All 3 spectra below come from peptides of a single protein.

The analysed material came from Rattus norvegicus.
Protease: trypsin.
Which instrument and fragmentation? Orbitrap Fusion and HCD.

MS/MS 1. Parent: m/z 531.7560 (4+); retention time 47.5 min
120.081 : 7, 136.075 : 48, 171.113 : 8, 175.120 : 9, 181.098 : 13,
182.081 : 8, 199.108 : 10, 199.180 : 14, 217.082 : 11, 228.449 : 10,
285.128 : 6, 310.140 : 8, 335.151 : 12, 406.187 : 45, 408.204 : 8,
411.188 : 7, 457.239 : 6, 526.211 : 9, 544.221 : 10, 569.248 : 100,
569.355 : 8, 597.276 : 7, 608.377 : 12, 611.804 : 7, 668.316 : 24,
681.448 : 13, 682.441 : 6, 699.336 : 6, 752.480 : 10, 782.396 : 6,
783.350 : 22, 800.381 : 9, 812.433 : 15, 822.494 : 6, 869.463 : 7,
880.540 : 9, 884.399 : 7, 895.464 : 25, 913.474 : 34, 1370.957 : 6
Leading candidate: ILAHTEFTPTETDVYAC(cam)R 0.99
What each peak is: Imm-F (120.081), Imm-Y (136.075), internal TP-CO (171.113), y1 (175.120), internal TP-H2O (181.098), internal TP (199.108), a2 (199.180), internal TD (217.082), y4^2 (285.128), y2 (335.151), y3 (406.187), b8^2 (457.239), internal PTETD (544.221), y4 (569.248), y10-H2O^2 (597.276), b11-H2O^2 (611.804), y5 (668.316), y6 (783.350), b7 (812.433), y7 (884.399), b8-H2O (895.464), b8 (913.474)

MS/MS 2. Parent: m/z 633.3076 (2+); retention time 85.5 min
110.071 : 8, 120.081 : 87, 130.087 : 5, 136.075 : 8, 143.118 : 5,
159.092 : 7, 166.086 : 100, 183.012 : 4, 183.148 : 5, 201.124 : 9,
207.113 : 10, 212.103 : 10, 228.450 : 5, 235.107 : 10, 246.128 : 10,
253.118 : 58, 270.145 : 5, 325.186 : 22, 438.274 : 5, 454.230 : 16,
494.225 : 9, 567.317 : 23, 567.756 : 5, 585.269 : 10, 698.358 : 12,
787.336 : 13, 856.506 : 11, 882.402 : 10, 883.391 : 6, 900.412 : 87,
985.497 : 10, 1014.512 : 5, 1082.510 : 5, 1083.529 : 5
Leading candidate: IPNIEMSDLSF 0.99
What each peak is: Imm-F (120.081), y1 (166.086), a2 (183.148), internal LS (201.124), internal PN (212.103), y2-H2O (235.107), y2 (253.118), b3 (325.186), b4 (438.274), internal PNIE (454.230), b5 (567.317), internal PNIEM (585.269), b6 (698.358), b8-H2O (882.402), b8-NH3 (883.391), b8 (900.412), b10-H2O (1082.510)

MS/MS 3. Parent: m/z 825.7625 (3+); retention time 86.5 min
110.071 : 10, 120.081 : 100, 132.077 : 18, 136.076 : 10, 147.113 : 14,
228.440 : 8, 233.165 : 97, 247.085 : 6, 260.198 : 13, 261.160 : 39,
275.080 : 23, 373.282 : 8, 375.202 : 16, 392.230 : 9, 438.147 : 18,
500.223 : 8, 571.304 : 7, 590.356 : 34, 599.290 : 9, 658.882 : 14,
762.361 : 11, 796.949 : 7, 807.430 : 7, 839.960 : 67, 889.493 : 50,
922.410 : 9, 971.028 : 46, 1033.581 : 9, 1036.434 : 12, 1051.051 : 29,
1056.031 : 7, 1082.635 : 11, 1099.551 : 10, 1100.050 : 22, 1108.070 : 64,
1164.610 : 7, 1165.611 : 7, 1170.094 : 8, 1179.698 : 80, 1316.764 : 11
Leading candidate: FLNC(cam)YVSQFHPPQIEIELLK 0.99
What each peak is: Imm-H (110.071), Imm-F (120.081), Imm-Y (136.076), y1 (147.113), a2 (233.165), internal NC(cam)-CO (247.085), y2 (260.198), b2 (261.160), internal NC(cam) (275.080), y3 (373.282), b3 (375.202), internal NC(cam)Y (438.147), internal SQFH (500.223), y10^2 (590.356), y11^2 (658.882), y14^2 (839.960), y15^2 (889.493), y16^2 (971.028), y17^2 (1051.051), y9 (1082.635), b18-H2O^2 (1099.551), b18-NH3^2 (1100.050), y18^2 (1108.070), y19^2 (1164.610), y10 (1179.698), y11 (1316.764)

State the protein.
Beta-2-microglobulin (B2m, P07151).

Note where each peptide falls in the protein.
FLNCYVSQFHPPQIEIELLK (42-61), IPNIEMSDLSF (66-76), ILAHTEFTPTETDVYACR (84-101).

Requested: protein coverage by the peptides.
49 of 119 residues; coverage 41%.